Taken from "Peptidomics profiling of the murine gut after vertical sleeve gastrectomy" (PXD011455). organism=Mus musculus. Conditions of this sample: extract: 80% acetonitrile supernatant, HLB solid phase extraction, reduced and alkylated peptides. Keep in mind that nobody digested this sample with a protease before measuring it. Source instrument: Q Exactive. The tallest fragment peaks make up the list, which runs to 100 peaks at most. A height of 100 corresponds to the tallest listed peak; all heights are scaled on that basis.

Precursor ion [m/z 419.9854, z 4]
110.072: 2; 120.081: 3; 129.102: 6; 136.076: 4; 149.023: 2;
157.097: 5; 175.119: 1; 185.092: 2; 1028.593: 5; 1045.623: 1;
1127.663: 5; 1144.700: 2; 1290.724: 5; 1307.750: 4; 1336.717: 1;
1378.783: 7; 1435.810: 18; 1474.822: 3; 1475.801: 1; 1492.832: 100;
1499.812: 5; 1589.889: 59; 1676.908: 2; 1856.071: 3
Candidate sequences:
#1 SPGGAYVTRSSAVRLR (confidence 0.99)
Intensity explained: 91% | Cleavages seen: 8 of 15 | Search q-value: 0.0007 | Protein's organism: Mus musculus | Order taken from the database: T8-L15
Labelled peaks: {"y1": 175.119, "y9": 1045.623, "y10": 1144.700, "y11": 1307.750, "y12": 1378.783, "y13": 1435.810, "y14": 1492.832, "y15": 1589.889, "b2": 185.092, "y9-NH3": 1028.593, "y10-NH3": 1127.663, "y11-NH3": 1290.724, "y14-H2O": 1474.822, "y14-NH3": 1475.801, "a2": 157.097, "precursor": 1676.908, "imm(Y)": 136.076}